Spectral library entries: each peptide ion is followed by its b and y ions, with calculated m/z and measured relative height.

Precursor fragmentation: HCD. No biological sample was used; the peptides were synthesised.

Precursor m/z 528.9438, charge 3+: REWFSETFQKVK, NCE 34
[147.113,100] "y1+"
[246.181,30] "y2+"
[286.151,18] "b2+"
[325.205,12] "y5++"
[353.669,11] "b5++"
[374.276,31] "y3+"
[375.729,17] "y6++"
[440.250,4] "y7++"
[472.230,68] "b3+"
[483.766,4] "y8++"
[502.335,35] "y4+"
[557.301,3] "y9++"
[619.299,89] "b4+"
[649.403,58] "y5+"
[706.331,52] "b5+"
[719.859,10] "b11++"
[750.451,51] "y6+"
[835.373,52] "b6+"
[879.493,18] "y7+"
[936.421,16] "b7+"
[966.525,19] "y8+"
[1083.489,5] "b8+"
[1211.548,6] "b9+"

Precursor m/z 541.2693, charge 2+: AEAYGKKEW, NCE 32
[201.087,100] "b2+"
[205.097,16] "y1+"
[272.124,36] "b3+"
[405.711,25] "y6++"
[439.224,2] "b8++"
[441.229,54] "y7++"
[462.235,27] "y3+"
[505.751,16] "y8++"
[590.330,8] "y4+"
[620.304,1] "b6+"
[647.351,54] "y5+"
[748.399,4] "b7+"
[810.414,37] "y6+"
[877.441,10] "b8+"
[881.452,50] "y7+"
[1010.494,2] "y8+"

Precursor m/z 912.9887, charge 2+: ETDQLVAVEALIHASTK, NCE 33
[147.113,4] "y1+"
[231.098,7] "b2+"
[248.160,4] "y2+"
[335.193,13] "y3+"
[346.124,6] "b3+"
[406.230,14] "y4+"
[474.183,27] "b4+"
[543.289,53] "y5+"
[587.267,35] "b5+"
[619.859,3] "y12++"
[656.373,19] "y6+"
[676.401,1] "y13++"
[686.336,12] "b6+"
[757.373,9] "b7+"
[769.457,12] "y7+"
[797.944,2] "y15++"
[840.494,22] "y8+"
[856.441,4] "b8+"
[969.536,43] "y9+"
[985.484,1] "b9+"
[1056.521,3] "b10+"
[1068.605,43] "y10+"
[1139.642,100] "y11+"
[1169.605,1] "b11+"
[1238.710,57] "y12+"
[1351.794,15] "y13+"
[1419.748,2] "b13+"
[1490.785,2] "b14+"

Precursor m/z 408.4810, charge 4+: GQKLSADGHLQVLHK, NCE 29
[147.113,86] "y1+"
[186.087,17] "b2+"
[284.172,50] "y2+"
[311.187,5] "y8+++"
[350.685,5] "b7++"
[397.256,26] "y3+"
[427.266,19] "b4+"
[437.767,22] "y7++"
[466.277,62] "y8++"
[482.612,19] "y13+++"
[496.324,19] "y4+"
[514.298,21] "b5+"
[523.791,100] "y9++"
[559.309,62] "y10++"
[568.296,17] "b11++"
[602.825,59] "y11++"
[624.383,28] "y5+"
[659.367,29] "y12++"
[737.467,38] "y6+"

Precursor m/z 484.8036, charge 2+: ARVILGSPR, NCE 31
[175.119,33] "y1+"
[228.146,28] "b2+"
[272.172,18] "y2+"
[327.214,9] "b3+"
[359.204,5] "y3+"
[416.225,49] "y4+"
[440.298,10] "b4+"
[449.285,8] "y8++"
[529.309,71] "y5+"
[553.382,17] "b5+"
[610.404,18] "b6+"
[642.393,67] "y6+"
[697.436,78] "b7+"
[741.462,100] "y7+"
[794.488,7] "b8+"

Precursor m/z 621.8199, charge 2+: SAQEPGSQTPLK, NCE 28
[147.113,2] "y1+"
[159.076,8] "b2+"
[287.135,15] "b3+"
[357.250,9] "y3+"
[414.235,17] "y8++"
[416.178,15] "b4+"
[458.297,4] "y4+"
[542.785,2] "y10++"
[586.356,1] "y5+"
[673.388,2] "y6+"
[730.409,6] "y7+"
[827.462,100] "y8+"
[956.505,16] "y9+"
[1084.563,2] "y10+"